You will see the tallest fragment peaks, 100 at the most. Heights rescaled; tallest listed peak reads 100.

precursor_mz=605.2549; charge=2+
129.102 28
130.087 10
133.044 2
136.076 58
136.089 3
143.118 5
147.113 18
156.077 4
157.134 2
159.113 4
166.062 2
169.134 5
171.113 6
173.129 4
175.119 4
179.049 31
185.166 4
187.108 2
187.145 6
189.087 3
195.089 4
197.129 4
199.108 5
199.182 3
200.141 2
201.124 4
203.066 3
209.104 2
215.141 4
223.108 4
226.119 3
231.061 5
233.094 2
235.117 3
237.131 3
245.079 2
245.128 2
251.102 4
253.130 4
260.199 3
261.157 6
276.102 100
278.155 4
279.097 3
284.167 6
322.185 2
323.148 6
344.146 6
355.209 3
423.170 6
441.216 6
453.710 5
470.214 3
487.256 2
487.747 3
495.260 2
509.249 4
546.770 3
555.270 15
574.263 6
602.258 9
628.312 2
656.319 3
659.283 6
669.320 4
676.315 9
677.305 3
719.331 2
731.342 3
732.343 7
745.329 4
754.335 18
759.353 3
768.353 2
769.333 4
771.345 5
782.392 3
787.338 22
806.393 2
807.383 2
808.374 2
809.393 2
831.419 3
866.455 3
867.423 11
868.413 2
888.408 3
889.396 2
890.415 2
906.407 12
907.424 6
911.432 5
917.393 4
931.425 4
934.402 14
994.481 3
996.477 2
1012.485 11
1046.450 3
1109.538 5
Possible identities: {"YDSVHGQFPC(cam)": "very high, 99%"}
Mods: carbamidomethylation on C10
Molecular formula: C53H72N14O17S
Calculated mass: 1208.4921 Da
Mass error: +2.6 ppm
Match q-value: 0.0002
Precursor neutral mass: 1208.495 Da
Stretches of unproven order: S3-H5
Ion assignments:
133.044 imm C(cam)
136.076 imm Y
179.049 y(1)
251.102 a(2)
276.102 y(2)
279.097 b(2)
323.148 int. HGQ
423.170 y(3)
470.214 int. HGQF
574.263 a(5)
602.258 b(5)
659.283 b(6)
769.333 b(7)-H2O
787.338 b(7)
906.407 a(8)
917.393 b(8)-NH3
931.425 y(8)
934.402 b(8)
1046.450 y(9)

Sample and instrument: Conditions of this sample: organism: Plasmodium falciparum; strain: NF54; extract: streptavidin pull-down of biotinylated proteins; method: nanoLC-MS/MS Orbitrap Exploris 480 DDA positive mode. Enzyme used for proteolysis: trypsin. For these spectra the fragmentation method was HCD.